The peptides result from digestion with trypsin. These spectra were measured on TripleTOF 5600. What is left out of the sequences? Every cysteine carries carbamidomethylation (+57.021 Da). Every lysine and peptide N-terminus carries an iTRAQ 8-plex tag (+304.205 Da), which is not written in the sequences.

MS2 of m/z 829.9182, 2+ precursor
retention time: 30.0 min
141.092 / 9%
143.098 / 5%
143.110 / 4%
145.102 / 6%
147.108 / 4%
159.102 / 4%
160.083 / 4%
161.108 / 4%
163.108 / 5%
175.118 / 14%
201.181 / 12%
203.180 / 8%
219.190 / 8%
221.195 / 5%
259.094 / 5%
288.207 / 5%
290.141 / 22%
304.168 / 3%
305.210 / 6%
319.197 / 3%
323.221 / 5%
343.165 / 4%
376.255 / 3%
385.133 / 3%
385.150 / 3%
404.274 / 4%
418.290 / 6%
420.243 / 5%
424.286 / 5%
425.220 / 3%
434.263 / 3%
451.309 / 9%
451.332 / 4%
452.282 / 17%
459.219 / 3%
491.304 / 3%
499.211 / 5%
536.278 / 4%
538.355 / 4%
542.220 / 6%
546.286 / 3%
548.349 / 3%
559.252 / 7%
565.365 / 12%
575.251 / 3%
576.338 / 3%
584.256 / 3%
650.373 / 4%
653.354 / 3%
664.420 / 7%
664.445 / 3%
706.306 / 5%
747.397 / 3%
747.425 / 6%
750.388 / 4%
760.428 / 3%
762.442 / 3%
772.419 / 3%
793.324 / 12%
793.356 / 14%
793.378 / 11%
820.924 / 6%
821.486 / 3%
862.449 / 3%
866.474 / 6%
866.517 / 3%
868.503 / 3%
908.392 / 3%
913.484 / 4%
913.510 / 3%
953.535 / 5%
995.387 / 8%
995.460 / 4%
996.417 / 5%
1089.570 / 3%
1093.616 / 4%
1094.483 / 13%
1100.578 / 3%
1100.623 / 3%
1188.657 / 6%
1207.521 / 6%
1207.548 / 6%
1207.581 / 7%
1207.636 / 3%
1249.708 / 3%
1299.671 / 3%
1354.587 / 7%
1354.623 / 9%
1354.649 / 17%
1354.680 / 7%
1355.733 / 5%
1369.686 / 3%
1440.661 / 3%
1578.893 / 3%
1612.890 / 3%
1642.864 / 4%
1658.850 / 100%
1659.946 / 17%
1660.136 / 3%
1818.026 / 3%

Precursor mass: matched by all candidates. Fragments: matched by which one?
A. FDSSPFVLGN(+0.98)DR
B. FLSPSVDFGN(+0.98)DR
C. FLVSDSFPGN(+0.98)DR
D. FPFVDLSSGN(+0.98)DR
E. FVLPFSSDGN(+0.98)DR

Option C: FLVSDSFPGN(+0.98)DR. Count the b and y ions that match: 5 for A, 7 for B, 15 for C, 5 for D and 7 for E.

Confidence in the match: 0.98
Ion assignments:
- y1, 175.118
- y2, 290.141
- cleaved tag, 305.210
- int. PGN(+0.98)D, 385.133
- a1, 424.286
- b1, 452.282
- y5-NH3, 542.220
- y5, 559.252
- b2, 565.365
- b3, 664.445
- y6, 706.306
- y7, 793.356
- precursor-H2O²⁺, 820.924
- y8, 908.392
- b6, 953.535
- y9, 995.387
- y10, 1094.483
- b7, 1100.578
- y11, 1207.548
- b10, 1369.686